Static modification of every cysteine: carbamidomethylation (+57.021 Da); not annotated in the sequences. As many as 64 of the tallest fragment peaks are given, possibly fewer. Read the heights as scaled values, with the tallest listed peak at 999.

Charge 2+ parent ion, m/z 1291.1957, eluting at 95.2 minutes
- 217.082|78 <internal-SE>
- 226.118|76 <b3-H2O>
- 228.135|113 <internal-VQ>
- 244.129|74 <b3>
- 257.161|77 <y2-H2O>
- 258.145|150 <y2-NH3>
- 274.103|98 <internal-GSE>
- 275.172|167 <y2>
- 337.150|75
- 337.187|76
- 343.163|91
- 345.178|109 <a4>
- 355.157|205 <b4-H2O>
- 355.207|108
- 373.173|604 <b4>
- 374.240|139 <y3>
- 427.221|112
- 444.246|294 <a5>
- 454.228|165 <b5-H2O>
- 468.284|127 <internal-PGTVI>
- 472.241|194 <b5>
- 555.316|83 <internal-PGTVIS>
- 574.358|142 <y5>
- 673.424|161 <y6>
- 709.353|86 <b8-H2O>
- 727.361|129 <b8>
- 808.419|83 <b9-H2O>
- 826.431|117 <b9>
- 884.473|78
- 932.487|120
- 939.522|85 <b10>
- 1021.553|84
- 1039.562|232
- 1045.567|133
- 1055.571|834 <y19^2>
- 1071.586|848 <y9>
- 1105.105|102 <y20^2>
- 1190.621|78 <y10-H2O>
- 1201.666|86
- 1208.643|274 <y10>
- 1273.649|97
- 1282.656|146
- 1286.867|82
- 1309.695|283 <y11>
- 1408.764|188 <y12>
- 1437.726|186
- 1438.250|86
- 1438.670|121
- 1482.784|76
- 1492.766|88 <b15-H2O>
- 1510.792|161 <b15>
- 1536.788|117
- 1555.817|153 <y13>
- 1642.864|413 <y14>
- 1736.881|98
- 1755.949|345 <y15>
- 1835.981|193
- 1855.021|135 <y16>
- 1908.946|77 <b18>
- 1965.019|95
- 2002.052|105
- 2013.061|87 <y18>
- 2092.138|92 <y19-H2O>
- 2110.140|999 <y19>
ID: VGSEVPGTVISFVTHPWDVSLVQK
Match confidence: high, 99%
Modified residues: none | Error: +7.0 ppm | Explained intensity: 77% | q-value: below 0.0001 | Organism: Homo sapiens | Precursor neutral mass: 2580.377 Da

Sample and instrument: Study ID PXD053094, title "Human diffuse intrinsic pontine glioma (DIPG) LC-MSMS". This one is from Homo sapiens. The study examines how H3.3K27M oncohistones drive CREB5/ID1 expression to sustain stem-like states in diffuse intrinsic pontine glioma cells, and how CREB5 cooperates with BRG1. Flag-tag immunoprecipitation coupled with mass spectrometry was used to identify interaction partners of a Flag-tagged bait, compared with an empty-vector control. Sample details: material: anti-Flag immunoprecipitate from whole-cell lysate; extract: Flag affinity pull-down, SDS-PAGE gel bands. Protein digestion was performed with trypsin. Which instrument and fragmentation? Q Exactive HF and HCD.